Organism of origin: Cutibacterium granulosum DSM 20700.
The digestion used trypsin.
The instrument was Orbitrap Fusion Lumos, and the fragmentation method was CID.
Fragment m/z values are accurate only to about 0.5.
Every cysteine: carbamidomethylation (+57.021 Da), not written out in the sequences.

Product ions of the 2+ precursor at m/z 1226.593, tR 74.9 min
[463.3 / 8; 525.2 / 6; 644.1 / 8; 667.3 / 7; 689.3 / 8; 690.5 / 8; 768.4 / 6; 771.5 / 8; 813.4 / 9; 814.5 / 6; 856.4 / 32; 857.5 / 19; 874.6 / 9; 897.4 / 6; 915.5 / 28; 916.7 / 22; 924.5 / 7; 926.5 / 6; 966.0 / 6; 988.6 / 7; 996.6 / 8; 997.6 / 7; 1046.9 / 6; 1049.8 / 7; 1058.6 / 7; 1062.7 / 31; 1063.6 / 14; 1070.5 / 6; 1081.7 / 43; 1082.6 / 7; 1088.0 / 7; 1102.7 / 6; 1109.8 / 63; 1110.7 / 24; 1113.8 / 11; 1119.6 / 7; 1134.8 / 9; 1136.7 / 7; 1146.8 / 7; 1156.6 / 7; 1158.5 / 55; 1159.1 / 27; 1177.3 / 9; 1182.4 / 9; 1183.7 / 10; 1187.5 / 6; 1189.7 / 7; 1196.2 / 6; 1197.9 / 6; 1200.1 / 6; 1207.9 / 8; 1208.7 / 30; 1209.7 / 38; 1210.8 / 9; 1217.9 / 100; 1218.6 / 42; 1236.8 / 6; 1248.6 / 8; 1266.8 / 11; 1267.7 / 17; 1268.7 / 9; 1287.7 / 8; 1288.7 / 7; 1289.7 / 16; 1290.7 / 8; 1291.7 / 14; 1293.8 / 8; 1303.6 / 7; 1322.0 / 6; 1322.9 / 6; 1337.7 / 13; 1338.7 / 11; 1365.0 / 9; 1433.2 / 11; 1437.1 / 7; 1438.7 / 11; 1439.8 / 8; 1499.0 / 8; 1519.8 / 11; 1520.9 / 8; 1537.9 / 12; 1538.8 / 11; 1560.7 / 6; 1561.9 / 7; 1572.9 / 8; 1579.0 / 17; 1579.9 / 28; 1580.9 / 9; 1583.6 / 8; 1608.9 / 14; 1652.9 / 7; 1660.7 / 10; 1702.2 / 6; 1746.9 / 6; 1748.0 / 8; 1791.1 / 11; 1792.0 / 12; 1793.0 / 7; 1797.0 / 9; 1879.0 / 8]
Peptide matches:
1. HPGPWSPDQLAGFFPEIIGACR - 0.90
Chemical formula: C113H162N30O30S | Calculated monoisotopic mass: 2451.1794 Da | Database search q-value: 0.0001 | Protein match: ADP-dependent (S)-NAD(P)H-hydrate dehydratase (nnrD, U1GHJ6) | Position in protein: 482-503 | Taxon: Cutibacterium granulosum | Precursor neutral mass: 2451.171 Da | Residues whose order the peaks leave open: G3-D8, Q9-L10, P15-E16, G19-R22
Assigned peaks: {"1217.9": "precursor-H2O++", "1109.8": "y20++", "1158.5": "y21++", "1209.7": "y10", "856.4": "b8-H2O", "1062.7": "y9", "915.5": "y8", "857.5": "b8-H2O isotope", "1579.0": "y14", "1063.6": "y9 isotope", "1337.7": "y12", "1537.9": "b14", "1338.7": "y12 isotope", "1538.8": "b14 isotope", "1266.8": "y11", "1519.8": "b14-H2O", "1210.8": "y10 isotope", "874.6": "b8", "463.3": "y4", "689.3": "y6", "1520.9": "b14-H2O isotope", "1248.6": "y11-H2O", "1748.0": "b16-NH3 isotope", "1561.9": "y14-NH3", "1746.9": "b16-NH3"}